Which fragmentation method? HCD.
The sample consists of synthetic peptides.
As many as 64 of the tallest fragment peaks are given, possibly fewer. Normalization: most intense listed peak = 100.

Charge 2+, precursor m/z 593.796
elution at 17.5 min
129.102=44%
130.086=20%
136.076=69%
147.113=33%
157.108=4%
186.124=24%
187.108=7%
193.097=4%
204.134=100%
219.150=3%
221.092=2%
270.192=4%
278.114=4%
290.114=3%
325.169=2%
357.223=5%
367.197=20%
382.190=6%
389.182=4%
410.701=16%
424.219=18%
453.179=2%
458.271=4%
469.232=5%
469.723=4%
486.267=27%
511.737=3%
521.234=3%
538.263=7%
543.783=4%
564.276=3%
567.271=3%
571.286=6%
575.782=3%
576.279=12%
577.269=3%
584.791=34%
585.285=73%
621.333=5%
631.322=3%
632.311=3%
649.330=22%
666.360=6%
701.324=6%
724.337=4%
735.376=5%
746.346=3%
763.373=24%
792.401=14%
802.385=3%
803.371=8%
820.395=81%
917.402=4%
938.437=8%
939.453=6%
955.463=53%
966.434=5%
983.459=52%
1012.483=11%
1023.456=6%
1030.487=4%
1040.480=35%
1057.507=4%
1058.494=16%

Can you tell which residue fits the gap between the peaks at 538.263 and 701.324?
Spacing 163.061 -> tyrosine (Y), residue mass 163.063.

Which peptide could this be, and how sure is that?
RLSEYNGYGK - very strong, 99%

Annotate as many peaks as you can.
129.102 -> y1-H2O, 130.086 -> y1-NH3, 136.076 -> Imm-Y, 147.113 -> y1, 186.124 -> y2-H2O, 187.108 -> y2-NH3, 193.097 -> int. GY-CO, 204.134 -> y2, 221.092 -> int. GY, 270.192 -> b2, 278.114 -> int. YN, 325.169 -> b5^2+, 357.223 -> b3, 367.197 -> y3, 382.190 -> b6^2+, 410.701 -> b7^2+, 424.219 -> y4, 458.271 -> a4, 486.267 -> b4, 511.737 -> b9-H2O^2+, 521.234 -> y5-NH3, 538.263 -> y5, 584.791 -> precursor-H2O^2+, 585.285 -> precursor-NH3^2+, 621.333 -> a5, 631.322 -> b5-H2O, 649.330 -> b5, 701.324 -> y6, 735.376 -> a6, 746.346 -> b6-NH3, 763.373 -> b6, 792.401 -> a7, 802.385 -> b7-H2O, 803.371 -> b7-NH3, 820.395 -> b7, 917.402 -> y8, 955.463 -> a8, 966.434 -> b8-NH3, 983.459 -> b8, 1012.483 -> y9-H2O, 1023.456 -> b9-NH3, 1030.487 -> y9, 1040.480 -> b9

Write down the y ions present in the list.
y1, y2, y3, y4, y5, y6, y8 and y9.